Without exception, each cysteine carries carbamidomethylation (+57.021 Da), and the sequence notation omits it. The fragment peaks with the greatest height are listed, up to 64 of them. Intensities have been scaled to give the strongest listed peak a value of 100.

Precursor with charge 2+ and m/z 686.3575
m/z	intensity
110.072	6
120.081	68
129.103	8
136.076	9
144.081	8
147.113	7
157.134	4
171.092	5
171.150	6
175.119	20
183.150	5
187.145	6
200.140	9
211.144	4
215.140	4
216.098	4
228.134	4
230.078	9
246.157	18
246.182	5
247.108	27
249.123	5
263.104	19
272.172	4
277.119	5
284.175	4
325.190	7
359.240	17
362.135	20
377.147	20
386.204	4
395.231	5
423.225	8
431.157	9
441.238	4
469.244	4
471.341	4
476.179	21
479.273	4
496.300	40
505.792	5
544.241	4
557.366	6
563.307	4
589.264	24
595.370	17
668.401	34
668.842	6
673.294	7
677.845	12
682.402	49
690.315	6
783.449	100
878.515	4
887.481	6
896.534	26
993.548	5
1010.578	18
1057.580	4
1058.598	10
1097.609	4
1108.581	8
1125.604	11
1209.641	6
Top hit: (ac)-GFDNLTSVHLAR
Est. probability: 0.99
Elemental formula: C60H94N18O19
Monoisotopic mass: 1370.6943 Da
Error: +4.5 ppm
Share of listed intensity explained: 74%
Bond coverage: 10 of 11
Source protein: STE20-related kinase adapter protein beta (STRADB, Q9C0K7)
Protein positions: 67-78
Precursor neutral mass: 1370.700 Da
Order not shown by the fragments: G1-F2
Marked peaks: 110.07 (immonium H) | 120.08 (immonium F) | 175.12 (y1) | 187.15 (internal LT-CO) | 200.14 (internal NL-CO) | 215.14 (internal LT) | 228.13 (internal NL) | 230.08 (internal DN) | 246.16 (y2) | 247.11 (b2) | 263.10 (internal FD) | 359.24 (y3) | 362.14 (b3) | 377.15 (internal FDN) | 476.18 (b4) | 479.27 (y4-NH3) | 496.30 (y4) | 505.79 (y9(2+)) | 563.31 (y10(2+)) | 589.26 (b5) | 595.37 (y5) | 677.85 (parent-NH3(2+)) | 682.40 (y6) | 690.32 (b6) | 783.45 (y7) | 878.52 (y8-H2O) | 896.53 (y8) | 993.55 (y9-NH3) | 1010.58 (y9) | 1108.58 (y10-NH3) | 1125.60 (y10)

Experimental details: The sample derives from Homo sapiens. The proteins underwent trypsin digestion. Fragment ions were generated by HCD.